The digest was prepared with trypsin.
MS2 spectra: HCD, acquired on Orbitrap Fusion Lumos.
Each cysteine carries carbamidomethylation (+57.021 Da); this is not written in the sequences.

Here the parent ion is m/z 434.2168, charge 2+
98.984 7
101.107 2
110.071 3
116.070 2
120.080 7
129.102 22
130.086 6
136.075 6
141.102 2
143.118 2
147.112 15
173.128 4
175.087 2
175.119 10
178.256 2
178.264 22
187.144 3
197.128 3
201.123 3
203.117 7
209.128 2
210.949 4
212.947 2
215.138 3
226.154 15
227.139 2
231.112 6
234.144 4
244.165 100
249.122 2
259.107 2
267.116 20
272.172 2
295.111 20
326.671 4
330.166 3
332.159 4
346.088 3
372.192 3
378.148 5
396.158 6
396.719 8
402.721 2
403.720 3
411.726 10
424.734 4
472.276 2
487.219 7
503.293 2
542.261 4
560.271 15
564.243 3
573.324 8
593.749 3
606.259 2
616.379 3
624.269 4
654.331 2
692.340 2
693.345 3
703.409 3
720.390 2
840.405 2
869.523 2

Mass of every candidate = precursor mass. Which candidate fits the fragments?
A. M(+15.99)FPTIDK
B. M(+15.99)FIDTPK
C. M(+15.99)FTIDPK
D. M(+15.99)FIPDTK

C.

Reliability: very strong
Annotation: 147.112 y1; 244.165 y2; 472.276 y4; 573.324 y5; 720.390 y6; 295.111 b2; 396.158 b3; 624.269 b5; 129.102 y1-H2O; 130.086 y1-NH3; 226.154 y2-H2O; 227.139 y2-NH3; 231.112 b2-CH4SO; 332.159 b3-CH4SO; 378.148 b3-H2O; 560.271 b5-CH4SO; 606.259 b5-H2O; 267.116 a2; 187.144 internal-TI-CO; 197.128 internal-TI-H2O; 215.138 internal-TI; 249.122 internal-FT; 330.166 internal-TID; 101.107 K immonium; 120.080 F immonium